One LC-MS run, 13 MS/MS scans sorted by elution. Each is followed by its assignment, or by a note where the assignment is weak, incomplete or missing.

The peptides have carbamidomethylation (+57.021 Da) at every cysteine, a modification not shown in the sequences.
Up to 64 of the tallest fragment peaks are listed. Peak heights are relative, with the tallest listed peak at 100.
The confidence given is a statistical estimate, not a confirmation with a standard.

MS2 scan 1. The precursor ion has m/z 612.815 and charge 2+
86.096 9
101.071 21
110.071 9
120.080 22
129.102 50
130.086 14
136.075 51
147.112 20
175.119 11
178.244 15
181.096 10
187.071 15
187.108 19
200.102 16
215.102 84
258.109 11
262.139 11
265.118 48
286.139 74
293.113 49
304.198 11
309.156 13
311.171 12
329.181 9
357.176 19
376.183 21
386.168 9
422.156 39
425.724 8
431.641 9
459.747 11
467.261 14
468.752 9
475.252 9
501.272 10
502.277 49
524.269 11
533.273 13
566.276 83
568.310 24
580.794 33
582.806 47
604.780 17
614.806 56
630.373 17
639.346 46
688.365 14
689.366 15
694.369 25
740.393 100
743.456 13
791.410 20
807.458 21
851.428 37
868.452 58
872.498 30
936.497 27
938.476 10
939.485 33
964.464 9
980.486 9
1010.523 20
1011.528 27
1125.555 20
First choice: no reliable match
Precursor neutral mass: 1223.615 Da

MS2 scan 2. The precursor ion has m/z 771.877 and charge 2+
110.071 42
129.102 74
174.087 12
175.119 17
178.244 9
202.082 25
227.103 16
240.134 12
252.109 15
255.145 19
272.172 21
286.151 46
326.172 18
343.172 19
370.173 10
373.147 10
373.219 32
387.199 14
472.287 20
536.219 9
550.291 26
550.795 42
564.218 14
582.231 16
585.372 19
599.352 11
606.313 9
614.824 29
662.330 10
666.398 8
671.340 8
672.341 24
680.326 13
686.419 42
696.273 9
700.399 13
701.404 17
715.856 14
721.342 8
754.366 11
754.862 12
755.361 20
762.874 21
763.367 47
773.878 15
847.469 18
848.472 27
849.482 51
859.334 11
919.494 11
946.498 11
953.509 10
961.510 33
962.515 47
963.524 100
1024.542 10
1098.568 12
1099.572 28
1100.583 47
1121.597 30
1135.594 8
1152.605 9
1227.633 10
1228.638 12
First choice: no reliable match
Precursor neutral mass: 1541.739 Da

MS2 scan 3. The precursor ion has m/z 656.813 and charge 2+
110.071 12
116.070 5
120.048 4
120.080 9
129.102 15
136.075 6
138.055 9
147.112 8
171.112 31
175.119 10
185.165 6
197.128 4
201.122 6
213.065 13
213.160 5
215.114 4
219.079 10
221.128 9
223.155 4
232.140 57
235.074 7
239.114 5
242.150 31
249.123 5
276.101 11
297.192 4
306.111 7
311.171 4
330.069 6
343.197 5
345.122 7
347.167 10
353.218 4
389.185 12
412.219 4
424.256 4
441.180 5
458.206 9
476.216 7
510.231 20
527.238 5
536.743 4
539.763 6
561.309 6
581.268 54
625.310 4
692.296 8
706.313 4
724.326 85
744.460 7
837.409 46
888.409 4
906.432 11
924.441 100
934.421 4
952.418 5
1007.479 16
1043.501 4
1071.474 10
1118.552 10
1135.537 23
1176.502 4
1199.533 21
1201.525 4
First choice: IGTMSLEAYDGR
Estimated confidence: very likely
Cleavages seen: 7 of 11
Precursor neutral mass: 1311.611 Da
Assignments: 232.140 is y2, 581.268 is y5, 171.112 is b2, 1199.533 is y11, 510.231 is y4, 347.167 is y3, 175.119 is y1, 692.296 is y6-H2O, 136.075 is imm Y, 215.114 is y2-NH3

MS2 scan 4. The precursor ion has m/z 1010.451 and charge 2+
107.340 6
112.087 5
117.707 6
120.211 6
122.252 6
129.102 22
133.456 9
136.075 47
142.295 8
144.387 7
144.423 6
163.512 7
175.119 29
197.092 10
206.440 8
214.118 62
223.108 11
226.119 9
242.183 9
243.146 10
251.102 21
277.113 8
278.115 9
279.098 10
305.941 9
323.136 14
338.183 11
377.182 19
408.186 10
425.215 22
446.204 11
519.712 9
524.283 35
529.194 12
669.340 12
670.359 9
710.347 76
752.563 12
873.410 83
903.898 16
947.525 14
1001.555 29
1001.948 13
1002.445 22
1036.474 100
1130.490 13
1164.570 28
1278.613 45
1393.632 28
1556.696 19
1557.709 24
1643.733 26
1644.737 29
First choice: no confident match
Precursor neutral mass: 2018.887 Da

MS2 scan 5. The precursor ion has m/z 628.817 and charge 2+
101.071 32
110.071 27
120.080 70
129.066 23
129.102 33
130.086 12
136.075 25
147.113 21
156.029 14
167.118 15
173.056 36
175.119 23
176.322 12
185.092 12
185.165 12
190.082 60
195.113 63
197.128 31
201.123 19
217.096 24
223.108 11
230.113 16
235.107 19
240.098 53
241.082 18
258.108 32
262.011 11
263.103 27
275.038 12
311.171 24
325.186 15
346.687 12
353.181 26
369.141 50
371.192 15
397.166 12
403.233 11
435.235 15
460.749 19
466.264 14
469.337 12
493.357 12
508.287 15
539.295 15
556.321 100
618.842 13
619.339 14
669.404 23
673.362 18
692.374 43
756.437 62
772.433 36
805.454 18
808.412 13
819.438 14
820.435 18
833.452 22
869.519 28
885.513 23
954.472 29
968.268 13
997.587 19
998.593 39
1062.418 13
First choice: not identified
Precursor neutral mass: 1255.619 Da

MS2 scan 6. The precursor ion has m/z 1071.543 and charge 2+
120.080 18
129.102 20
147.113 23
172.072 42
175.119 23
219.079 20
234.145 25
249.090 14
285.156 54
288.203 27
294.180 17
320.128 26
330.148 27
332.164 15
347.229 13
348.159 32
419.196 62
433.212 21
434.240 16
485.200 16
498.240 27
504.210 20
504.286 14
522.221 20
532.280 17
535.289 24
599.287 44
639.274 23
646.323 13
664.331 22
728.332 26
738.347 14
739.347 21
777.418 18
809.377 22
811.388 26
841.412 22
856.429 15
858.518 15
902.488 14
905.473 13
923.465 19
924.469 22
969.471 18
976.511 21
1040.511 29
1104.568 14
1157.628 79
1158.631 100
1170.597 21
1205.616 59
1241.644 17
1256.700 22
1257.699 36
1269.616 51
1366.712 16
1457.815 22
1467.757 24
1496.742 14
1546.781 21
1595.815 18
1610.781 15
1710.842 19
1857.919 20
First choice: no peptide assigned
Precursor neutral mass: 2141.071 Da
A peptide near this m/z would explain some peaks: VTM[Oxidation]ALNNITQAQLETGM[Oxidation]FK/2 at m/z 1071.53, with 147.113 is y1, 294.180 is y2, 348.159 is b3, 419.196 is b4, 498.240 is y4, 532.280 is b5, 599.287 is y5, 646.323 is b6, 728.332 is y6, 841.412 is y7, 969.471 is y8, 1040.511 is y9, 1269.616 is y11, 1496.742 is y13, 1610.781 is y14

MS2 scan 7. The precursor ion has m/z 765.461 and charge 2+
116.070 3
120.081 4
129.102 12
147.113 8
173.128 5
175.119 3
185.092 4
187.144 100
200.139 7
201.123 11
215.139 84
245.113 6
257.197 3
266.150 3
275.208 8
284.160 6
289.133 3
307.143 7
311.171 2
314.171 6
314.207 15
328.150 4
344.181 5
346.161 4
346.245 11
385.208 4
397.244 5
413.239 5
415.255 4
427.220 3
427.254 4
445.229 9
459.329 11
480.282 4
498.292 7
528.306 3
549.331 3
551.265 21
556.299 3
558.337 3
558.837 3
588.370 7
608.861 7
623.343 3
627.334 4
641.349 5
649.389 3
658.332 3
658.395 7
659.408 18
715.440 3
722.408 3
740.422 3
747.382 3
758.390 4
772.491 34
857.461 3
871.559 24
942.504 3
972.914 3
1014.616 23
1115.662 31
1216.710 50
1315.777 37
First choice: none found
Precursor neutral mass: 1528.907 Da

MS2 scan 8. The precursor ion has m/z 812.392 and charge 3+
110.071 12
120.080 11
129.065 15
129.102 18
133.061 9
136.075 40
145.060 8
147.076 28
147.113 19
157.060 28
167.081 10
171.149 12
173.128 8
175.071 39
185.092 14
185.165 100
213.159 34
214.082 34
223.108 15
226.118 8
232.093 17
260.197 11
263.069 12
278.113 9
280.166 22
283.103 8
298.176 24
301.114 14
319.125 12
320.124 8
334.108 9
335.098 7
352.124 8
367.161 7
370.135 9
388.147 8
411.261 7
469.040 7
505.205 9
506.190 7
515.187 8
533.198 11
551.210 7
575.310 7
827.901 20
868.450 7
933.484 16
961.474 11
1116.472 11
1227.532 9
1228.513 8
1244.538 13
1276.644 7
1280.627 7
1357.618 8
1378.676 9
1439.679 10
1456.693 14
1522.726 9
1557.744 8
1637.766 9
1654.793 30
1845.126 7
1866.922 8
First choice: unidentified
Precursor neutral mass: 2434.154 Da

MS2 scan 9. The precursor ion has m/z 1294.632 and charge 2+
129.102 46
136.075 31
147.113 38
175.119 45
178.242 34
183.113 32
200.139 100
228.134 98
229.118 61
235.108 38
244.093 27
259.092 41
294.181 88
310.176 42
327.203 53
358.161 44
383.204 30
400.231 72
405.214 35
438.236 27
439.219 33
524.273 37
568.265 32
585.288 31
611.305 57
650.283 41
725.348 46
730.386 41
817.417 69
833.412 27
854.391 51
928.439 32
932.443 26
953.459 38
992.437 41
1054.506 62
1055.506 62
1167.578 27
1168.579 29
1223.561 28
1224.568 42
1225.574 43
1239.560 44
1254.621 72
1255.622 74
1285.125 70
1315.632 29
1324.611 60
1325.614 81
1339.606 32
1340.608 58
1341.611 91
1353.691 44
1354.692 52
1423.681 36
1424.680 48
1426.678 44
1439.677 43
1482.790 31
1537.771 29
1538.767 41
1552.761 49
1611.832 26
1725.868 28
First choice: none found
Precursor neutral mass: 2587.249 Da
A peptide near this m/z would explain some peaks: QVVEEFENEKVSITVENSTEFK/2 at m/z 1293.12, with 147.113 is y1, 228.134 is b2, 294.181 is y2, 327.203 is b3, 524.273 is y4, 585.288 is b5, 611.305 is y5, 725.348 is y6, 854.391 is y7, 953.459 is y8, 1054.506 is y9, 1254.621 is y11, 1353.691 is y12

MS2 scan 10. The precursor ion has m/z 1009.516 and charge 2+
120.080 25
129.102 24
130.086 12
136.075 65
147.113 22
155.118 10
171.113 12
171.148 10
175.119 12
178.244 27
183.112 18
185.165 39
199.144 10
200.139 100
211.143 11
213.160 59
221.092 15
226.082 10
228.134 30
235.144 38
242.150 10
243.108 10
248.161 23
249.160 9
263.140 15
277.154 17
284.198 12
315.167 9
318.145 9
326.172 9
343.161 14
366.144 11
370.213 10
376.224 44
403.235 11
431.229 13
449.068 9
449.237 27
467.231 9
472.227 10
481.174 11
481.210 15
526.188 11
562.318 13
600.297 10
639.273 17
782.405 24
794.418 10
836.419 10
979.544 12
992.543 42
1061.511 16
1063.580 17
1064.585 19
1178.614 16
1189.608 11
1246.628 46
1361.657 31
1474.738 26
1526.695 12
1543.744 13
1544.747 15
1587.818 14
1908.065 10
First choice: unassigned
Precursor neutral mass: 2017.017 Da

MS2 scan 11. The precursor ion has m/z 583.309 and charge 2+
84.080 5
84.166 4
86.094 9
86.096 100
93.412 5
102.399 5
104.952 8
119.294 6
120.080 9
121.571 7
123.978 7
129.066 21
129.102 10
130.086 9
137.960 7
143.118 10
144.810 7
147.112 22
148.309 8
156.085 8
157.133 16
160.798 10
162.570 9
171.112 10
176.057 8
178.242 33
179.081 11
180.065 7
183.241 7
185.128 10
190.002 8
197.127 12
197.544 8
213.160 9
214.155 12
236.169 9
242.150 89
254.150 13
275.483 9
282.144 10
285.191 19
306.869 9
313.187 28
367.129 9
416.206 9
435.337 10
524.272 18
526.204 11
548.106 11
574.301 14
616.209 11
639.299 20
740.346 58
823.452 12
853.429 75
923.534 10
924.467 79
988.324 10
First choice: no peptide assigned
Precursor neutral mass: 1164.603 Da

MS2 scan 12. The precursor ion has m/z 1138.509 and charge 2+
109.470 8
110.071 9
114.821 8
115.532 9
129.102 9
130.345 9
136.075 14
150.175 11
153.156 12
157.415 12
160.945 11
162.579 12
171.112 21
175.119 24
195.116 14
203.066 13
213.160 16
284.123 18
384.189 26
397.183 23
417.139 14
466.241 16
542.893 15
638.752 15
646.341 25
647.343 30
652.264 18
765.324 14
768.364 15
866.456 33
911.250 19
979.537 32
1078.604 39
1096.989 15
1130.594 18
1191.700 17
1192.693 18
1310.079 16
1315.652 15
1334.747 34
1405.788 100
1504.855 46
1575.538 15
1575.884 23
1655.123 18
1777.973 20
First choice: none found
Precursor neutral mass: 2275.003 Da

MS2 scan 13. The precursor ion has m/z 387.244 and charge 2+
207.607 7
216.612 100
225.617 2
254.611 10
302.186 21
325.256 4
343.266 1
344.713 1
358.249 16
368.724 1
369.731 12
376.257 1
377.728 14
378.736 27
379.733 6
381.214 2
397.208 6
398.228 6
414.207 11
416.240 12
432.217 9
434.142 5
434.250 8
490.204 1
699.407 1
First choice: unidentified
Precursor neutral mass: 772.473 Da

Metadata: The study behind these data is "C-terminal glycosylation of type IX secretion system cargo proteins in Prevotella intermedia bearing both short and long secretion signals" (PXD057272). The sample is from Prevotella intermedia ATCC 25611 = DSM 20706. Recorded for this sample: strain: ATCC 25611; medium: brain-heart infusion and tryptic soy broth with hemin, vitamin K and cysteine; time: 24 h growth. Digestion of the proteins employed trypsin. Mass spectrometer used: Orbitrap Fusion Lumos.